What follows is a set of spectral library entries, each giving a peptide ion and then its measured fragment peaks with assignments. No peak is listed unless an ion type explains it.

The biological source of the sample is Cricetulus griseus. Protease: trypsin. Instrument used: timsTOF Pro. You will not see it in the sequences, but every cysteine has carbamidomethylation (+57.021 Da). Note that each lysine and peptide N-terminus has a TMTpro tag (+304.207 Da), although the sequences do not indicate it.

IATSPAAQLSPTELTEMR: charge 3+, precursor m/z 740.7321
112.088: 63 (immonium R-NH3)
305.215: 127 (whole tag)
418.298: 143 (b_1)
488.741: 68 (y_8(2+))
489.336: 131 (b_2)
572.373: 98 (b_3-H2O)
590.384: 335 (b_3)
649.339: 181 (y_5)
659.404: 536 (b_4-H2O)
677.415: 999 (b_4)
756.450: 79 (b_5-H2O)
817.505: 135 (a_6)
845.506: 478 (b_6)
879.426: 199 (y_7)
916.541: 464 (b_7)
976.476: 984 (y_8)
1044.605: 60 (b_8)
1063.509: 657 (y_9)
1176.584: 162 (y_10)
Estimated probability: 0.99

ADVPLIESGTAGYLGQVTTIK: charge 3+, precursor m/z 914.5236
136.078: 401 (immonium Y)
376.258: 102 (b_1)
451.321: 405 (y_1)
491.286: 169 (b_2)
564.408: 301 (y_2)
590.348: 518 (b_3)
665.453: 287 (y_3)
766.497: 944 (y_4)
800.480: 999 (b_5)
865.562: 467 (y_5)
1042.611: 225 (b_7)
1050.657: 252 (y_7)
1186.657: 82 (b_9)
1340.730: 321 (b_11-H2O)
1876.995: 77 (b_16)
Estimated probability: 0.99

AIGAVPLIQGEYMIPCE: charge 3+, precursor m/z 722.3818
136.077: 460 (immonium Y)
148.061: 49 (y_1)
211.145: 78 (internal PL)
230.097: 69 (internal PC-CO)
258.091: 32 (internal PC)
290.082: 20 (y_2-H2O)
308.089: 107 (y_2)
350.133: 36 (internal GEY)
376.251: 58 (b_1)
405.144: 254 (y_3)
452.288: 44 (internal PLIQ)
489.334: 77 (b_2)
509.305: 19 (internal PLIQG)
546.354: 147 (b_3)
589.396: 107 (a_4)
617.392: 557 (b_4)
638.349: 54 (internal PLIQGE)
688.468: 85 (a_5)
716.460: 999 (b_5)
813.507: 17 (b_6)
898.598: 25 (a_7)
926.599: 234 (b_7)
1039.681: 77 (b_8)
Estimated probability: 0.99